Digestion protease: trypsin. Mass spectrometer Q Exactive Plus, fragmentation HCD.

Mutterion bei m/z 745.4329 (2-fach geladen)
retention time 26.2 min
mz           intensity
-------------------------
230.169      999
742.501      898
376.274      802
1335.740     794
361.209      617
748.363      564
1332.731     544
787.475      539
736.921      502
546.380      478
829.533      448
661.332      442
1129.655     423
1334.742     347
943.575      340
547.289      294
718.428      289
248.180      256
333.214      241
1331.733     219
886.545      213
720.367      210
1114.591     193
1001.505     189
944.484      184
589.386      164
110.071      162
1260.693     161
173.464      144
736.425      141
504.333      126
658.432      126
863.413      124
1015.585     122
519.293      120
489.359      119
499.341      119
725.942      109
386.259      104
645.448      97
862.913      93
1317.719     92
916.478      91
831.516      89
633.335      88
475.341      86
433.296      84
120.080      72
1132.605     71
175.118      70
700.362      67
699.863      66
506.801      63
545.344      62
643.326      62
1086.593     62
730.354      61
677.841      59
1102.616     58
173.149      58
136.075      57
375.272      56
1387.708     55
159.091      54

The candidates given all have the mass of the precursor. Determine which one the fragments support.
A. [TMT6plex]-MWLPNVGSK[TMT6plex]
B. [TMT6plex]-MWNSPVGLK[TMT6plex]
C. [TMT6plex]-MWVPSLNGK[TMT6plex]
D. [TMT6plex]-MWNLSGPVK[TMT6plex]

Option B, [TMT6plex]-MWNSPVGLK[TMT6plex]. Matched b and y fragment ions: 6 for A, 15 for B, 7 for C and 9 for D.

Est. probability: 0.99
Fragment ions: 159.09 is imm(W), 230.17 is whole tag, 333.21 is a_1, 361.21 is b_1, 376.27 is y_1, 489.36 is y_2, 519.29 is a_2, 546.38 is y_3, 547.29 is b_2, 633.34 is a_3, 643.33 is b_3-H2O, 645.45 is y_4, 661.33 is b_3, 720.37 is a_4, 730.35 is b_4-H2O, 736.43 is precursor-H2O²⁺, 736.92 is precursor-NH3²⁺, 742.50 is y_5, 748.36 is b_4, 829.53 is y_6, 943.58 is y_7, 944.48 is b_6, 1001.51 is b_7, 1086.59 is a_8, 1114.59 is b_8, 1129.66 is y_8